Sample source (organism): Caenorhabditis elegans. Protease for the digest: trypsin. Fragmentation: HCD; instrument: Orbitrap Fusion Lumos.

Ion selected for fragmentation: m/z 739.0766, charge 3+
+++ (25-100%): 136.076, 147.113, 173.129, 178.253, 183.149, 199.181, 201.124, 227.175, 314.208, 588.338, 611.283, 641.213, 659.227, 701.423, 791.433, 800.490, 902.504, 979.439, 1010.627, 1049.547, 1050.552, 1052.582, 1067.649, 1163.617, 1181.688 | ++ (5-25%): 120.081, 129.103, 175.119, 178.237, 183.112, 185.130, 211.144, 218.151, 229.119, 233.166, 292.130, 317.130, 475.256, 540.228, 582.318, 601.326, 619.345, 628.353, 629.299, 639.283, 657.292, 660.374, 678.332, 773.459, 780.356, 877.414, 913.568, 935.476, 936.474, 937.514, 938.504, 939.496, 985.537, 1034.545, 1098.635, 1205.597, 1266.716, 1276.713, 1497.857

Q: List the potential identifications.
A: LIYQTVC[Carbamidomethyl]GVNGPLVILNDVK
Confidence: firm, 99%

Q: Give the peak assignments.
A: 147.113 -> y1; 475.256 -> y4; 588.338 -> y5; 701.423 -> y6; 800.490 -> y7; 913.568 -> y8; 1010.627 -> y9; 1067.649 -> y10; 1181.688 -> y11; 227.175 -> b2; 619.345 -> b5; 935.476 -> b8; 1034.545 -> b9; 1205.597 -> b11; 129.103 -> y1-H2O; 601.326 -> b5-H2O; 199.181 -> a2; 317.130 -> internal VC[Carbamidomethyl]G; 136.076 -> immonium Y

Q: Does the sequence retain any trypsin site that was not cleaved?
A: No missed sites.

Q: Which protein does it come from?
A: V-type proton ATPase subunit B 1 (vha-12, Q19626), residues 27 to 46.